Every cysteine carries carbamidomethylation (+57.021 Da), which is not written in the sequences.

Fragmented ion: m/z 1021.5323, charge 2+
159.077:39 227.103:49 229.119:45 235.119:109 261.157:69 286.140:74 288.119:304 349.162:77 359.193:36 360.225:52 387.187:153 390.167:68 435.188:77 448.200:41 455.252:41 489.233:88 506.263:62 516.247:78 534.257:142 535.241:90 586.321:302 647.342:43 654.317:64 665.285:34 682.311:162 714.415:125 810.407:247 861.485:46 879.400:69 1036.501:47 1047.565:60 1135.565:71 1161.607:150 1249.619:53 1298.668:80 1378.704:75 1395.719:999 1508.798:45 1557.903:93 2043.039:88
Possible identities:
  TGEVFIPHNWFKPEVNK (prob. 99%)
Chemical formula: C97H140N24O25 | Mass error: +3.9 ppm | Share of listed intensity explained: 83% | Protein: DUF2846 domain-containing protein (FUT82_07675, A0A0B7GV89) | Position in protein: 71-87 | Observed mass: 2041.050 Da | Order not fixed by the main ion series: T1-G2, P13-E14, N16-K17
Peak identities: 261.157 -> y2, 360.225 -> y3, 586.321 -> y5, 714.415 -> y6, 861.485 -> y7, 1047.565 -> y8, 1161.607 -> y9, 1298.668 -> y10, 1395.719 -> y11, 1508.798 -> y12, 159.077 -> b2, 288.119 -> b3, 387.187 -> b4, 534.257 -> b5, 647.342 -> b6, 1378.704 -> y11-NH3, 516.247 -> b5-H2O, 359.193 -> a4, 506.263 -> a5, 227.103 -> int PE, 229.119 -> int EV, 235.119 -> int PH, 286.140 -> int GEV, 349.162 -> int PHN, 448.200 -> int NWF, 535.241 -> int PHNW, 682.311 -> int PHNWF, 810.407 -> int PHNWFK

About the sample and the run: The sample: organism: Treponema phagedenis; material: cell pellet. The enzyme used for digestion was trypsin. Acquisition instrument: Q Exactive.